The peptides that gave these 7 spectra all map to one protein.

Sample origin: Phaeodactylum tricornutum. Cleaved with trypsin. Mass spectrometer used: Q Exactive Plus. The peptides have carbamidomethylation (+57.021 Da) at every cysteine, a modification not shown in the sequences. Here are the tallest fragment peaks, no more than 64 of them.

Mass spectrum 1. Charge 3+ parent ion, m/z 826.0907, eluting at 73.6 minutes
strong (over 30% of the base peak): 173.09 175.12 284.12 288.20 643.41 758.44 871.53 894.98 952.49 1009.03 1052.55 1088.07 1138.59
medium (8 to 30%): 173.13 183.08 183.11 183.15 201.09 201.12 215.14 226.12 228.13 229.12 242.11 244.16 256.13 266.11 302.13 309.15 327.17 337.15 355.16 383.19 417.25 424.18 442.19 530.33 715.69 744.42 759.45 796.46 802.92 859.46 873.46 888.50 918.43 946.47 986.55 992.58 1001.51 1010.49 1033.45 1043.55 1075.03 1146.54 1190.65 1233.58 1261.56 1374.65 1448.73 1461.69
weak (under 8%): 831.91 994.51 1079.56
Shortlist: {"EATASIDAIREEGFDIDLIELR": "99%"}
Peak identities: {"a2": 173.09, "internal SI-CO": 173.13, "y1": 175.12, "b2-H2O": 183.08, "internal SI-H2O": 183.11, "b2": 201.09, "internal SI": 201.12, "internal ID": 229.12, "b3-H2O": 284.12, "y2": 288.20, "b3": 302.13, "b4-H2O": 355.16, "y3": 417.25, "b5-H2O": 442.19, "y4": 530.33, "y5": 643.41, "y6": 758.44, "y13++": 802.92, "y14++": 859.46, "y7": 871.53, "y15++": 894.98, "y16++": 952.49, "y8": 986.55, "y17++": 1009.03, "y18-H2O++": 1043.55, "y18++": 1052.55, "y19-NH3++": 1079.56, "y19++": 1088.07, "y20++": 1138.59, "y10": 1190.65, "y12": 1448.73}

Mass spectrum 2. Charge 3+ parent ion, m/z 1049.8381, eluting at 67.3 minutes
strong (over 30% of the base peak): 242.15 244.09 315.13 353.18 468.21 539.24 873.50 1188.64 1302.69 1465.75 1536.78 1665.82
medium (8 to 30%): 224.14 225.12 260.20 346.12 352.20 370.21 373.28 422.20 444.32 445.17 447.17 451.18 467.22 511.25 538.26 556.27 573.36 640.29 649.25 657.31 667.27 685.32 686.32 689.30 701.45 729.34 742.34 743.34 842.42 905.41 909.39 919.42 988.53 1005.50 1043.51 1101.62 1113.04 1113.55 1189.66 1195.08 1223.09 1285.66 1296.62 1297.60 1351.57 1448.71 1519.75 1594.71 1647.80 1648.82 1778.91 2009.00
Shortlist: {"QLQDAFGYTDTEIEAYNSLDGDKEALLK": "99%"}
Peak identities: {"b2-H2O": 224.14, "b2-NH3": 225.12, "b2": 242.15, "internal QD": 244.09, "y2": 260.20, "internal QDA": 315.13, "internal DTE": 346.12, "b3-H2O": 352.20, "b3-NH3": 353.18, "b3": 370.21, "y3": 373.28, "y4": 444.32, "internal TDTE": 447.17, "b4-H2O": 467.22, "b4-NH3": 468.21, "b5-H2O": 538.26, "b5-NH3": 539.24, "b5": 556.27, "y5": 573.36, "b6-H2O": 685.32, "b6-NH3": 686.32, "y6": 701.45, "b7-NH3": 743.34, "y8": 873.50, "b8-H2O": 905.41, "y9": 988.53, "y10": 1101.62, "y20++": 1113.04, "y20++ M+1": 1113.55, "y11": 1188.64, "y22++": 1223.09, "y12-NH3": 1285.66, "y23++": 1296.62, "y12": 1302.69, "b12-H2O": 1351.57, "y13-NH3": 1448.71, "y13": 1465.75, "y14-NH3": 1519.75, "y14": 1536.78, "y15": 1665.82, "y16": 1778.91, "y18": 2009.00}

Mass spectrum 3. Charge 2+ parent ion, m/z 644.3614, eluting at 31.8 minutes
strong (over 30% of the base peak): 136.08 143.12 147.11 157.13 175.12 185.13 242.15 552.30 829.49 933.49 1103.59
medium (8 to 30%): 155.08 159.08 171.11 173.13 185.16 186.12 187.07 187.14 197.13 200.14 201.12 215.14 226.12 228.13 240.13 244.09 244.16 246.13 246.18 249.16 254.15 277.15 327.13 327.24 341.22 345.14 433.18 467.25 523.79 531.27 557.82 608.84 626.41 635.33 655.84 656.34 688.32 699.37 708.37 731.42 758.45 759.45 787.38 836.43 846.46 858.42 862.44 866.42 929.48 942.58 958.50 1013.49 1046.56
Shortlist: {"ALGLSDDEKIVK": "99%"}
Peak identities: {"internal LG-CO": 143.12, "y1": 147.11, "a2": 157.13, "internal LG": 171.11, "internal LS-CO": 173.13, "b2": 185.13, "internal LS": 201.12, "b3": 242.15, "y2": 246.18, "y8++": 467.25, "y9++": 523.79, "y10++": 552.30, "y11++": 608.84, "y6": 731.42, "y7": 846.46, "y8": 933.49, "y10": 1103.59}

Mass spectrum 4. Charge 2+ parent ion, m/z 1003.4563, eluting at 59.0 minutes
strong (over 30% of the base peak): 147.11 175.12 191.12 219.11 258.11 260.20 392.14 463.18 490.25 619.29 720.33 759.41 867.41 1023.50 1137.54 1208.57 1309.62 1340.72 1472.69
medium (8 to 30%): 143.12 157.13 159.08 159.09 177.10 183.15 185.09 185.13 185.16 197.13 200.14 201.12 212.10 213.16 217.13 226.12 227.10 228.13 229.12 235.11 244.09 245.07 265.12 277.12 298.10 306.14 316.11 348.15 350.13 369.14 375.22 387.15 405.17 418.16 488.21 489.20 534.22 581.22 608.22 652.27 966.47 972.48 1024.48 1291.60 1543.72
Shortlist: {"AFEDAYTANGVFTEDDLK": "99%"}
Peak identities: {"y1": 147.11, "a2": 191.12, "internal DL-CO": 201.12, "b2": 219.11, "internal DL": 229.12, "internal AY": 235.11, "internal ED": 245.07, "y2": 260.20, "internal YT": 265.12, "internal FE": 277.12, "internal EDA-H2O": 298.10, "internal EDA": 316.11, "b3": 348.15, "internal DAY": 350.13, "y3": 375.22, "internal FED": 392.14, "b4": 463.18, "y4": 490.25, "b5": 534.22, "y5": 619.29, "y6": 720.33, "y7": 867.41, "y8": 966.47, "y9": 1023.50, "y10": 1137.54, "y11": 1208.57, "y12-H2O": 1291.60, "y12": 1309.62, "y13": 1472.69, "y14": 1543.72}

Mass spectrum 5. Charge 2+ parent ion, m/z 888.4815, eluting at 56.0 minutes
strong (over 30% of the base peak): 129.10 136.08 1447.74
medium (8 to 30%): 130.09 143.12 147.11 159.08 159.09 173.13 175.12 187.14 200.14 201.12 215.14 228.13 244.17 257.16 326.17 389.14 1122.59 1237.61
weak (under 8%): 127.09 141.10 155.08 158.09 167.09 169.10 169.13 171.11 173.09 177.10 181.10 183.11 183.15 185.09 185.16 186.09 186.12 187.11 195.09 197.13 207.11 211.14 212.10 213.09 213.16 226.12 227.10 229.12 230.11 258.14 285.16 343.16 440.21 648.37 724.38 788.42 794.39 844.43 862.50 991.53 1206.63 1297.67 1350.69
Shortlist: {"SLKPLDMETITTSLAR": "99%"}
Peak identities: {"y1-NH3": 158.09, "a2": 173.13, "y1": 175.12, "b2-H2O": 183.11, "b2": 201.12, "internal PLD": 326.17, "y6": 648.37, "y13++": 724.38, "y14++": 788.42, "y8": 862.50, "y9": 991.53, "y10": 1122.59, "y11": 1237.61, "y12": 1350.69, "y13": 1447.74}

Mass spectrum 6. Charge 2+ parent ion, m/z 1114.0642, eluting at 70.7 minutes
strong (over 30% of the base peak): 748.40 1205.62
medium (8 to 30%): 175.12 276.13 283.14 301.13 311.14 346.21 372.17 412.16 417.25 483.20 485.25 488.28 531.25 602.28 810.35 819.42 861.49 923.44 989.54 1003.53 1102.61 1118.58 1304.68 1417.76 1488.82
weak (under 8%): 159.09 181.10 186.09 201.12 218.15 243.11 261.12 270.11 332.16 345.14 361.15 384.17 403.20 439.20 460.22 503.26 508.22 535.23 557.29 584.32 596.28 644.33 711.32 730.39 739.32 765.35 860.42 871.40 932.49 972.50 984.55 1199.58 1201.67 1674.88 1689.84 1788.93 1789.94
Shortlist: {"YFQGGWALVSEQLPYAAGAAK": "99%"}
Peak identities: {"immonium W": 159.09, "internal QG": 186.09, "y2-NH3": 201.12, "y2": 218.15, "internal QGG": 243.11, "internal PY": 261.12, "internal FQ": 276.13, "a2": 283.14, "internal GGW": 301.13, "b2": 311.14, "internal PYA": 332.16, "y4": 346.21, "internal GGWA": 372.17, "internal PYAA": 403.20, "y5": 417.25, "b3": 439.20, "internal PYAAG": 460.22, "y6": 488.28, "internal PYAAGA": 531.25, "b5-H2O": 535.23, "y13-NH3++": 644.33, "a6": 711.32, "b6": 739.32, "y8": 748.40, "b7": 810.35, "y9": 861.49, "b8": 923.44, "y10-NH3": 972.50, "y10": 989.54, "y11": 1118.58, "y12": 1205.62, "y13": 1304.68, "y14": 1417.76, "y15": 1488.82, "y16": 1674.88, "y18": 1788.93, "y18 M+1": 1789.94}

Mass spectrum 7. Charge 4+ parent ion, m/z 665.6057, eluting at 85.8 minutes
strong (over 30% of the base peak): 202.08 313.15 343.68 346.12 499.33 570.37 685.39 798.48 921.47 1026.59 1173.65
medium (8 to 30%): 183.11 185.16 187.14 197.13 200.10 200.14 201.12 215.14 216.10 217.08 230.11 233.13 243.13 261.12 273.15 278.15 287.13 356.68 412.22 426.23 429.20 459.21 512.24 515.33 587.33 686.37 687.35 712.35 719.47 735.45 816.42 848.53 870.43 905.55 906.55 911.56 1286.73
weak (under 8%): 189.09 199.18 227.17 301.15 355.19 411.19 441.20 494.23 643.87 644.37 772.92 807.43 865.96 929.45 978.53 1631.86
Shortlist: {"SGGVGATISAQVSEELFDLLDAPVKR": "99%"}
Peak identities: {"internal IS-H2O": 183.11, "internal TI-CO": 187.14, "internal SE-CO": 189.09, "internal PV": 197.13, "internal LL-CO": 199.18, "internal AQ": 200.10, "internal IS": 201.12, "b3": 202.08, "internal TI": 215.14, "internal SE": 217.08, "internal LL": 227.17, "internal GAT": 230.11, "internal EL": 243.13, "a4": 273.15, "internal SAQ": 287.13, "b4": 301.15, "internal SEE": 346.12, "b6-H2O": 411.19, "b6": 429.20, "internal SEEL": 459.21, "y4": 499.33, "b7-H2O": 512.24, "y5": 570.37, "y10++": 587.33, "y11++": 643.87, "y11++ M+1": 644.37, "y6": 685.39, "b9-H2O": 712.35, "y13++": 772.92, "y7": 798.48, "y14-H2O++": 807.43, "y14++": 816.42, "y15++": 865.96, "y8": 911.56, "y16-NH3++": 921.47, "b11": 929.45, "y9": 1026.59, "y10": 1173.65, "y11": 1286.73, "y14": 1631.86}

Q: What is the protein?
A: Transketolase-like pyrimidine-binding domain-containing protein (PTTT1_LOCUS10508, A0A8J9SH34).

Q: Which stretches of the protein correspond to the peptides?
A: QLQDAFGYTDTEIEAYNSLDGDKEALLK (16-43), YFQGGWALVSEQLPYAAGAAK (141-161), ALGLSDDEKIVK (168-179), AFEDAYTANGVFTEDDLK (323-340), EATASIDAIREEGFDIDLIELR (641-662), SLKPLDMETITTSLAR (663-678), SGGVGATISAQVSEELFDLLDAPVKR (691-716).

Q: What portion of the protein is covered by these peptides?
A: Coverage = 143/753 residues = 19%.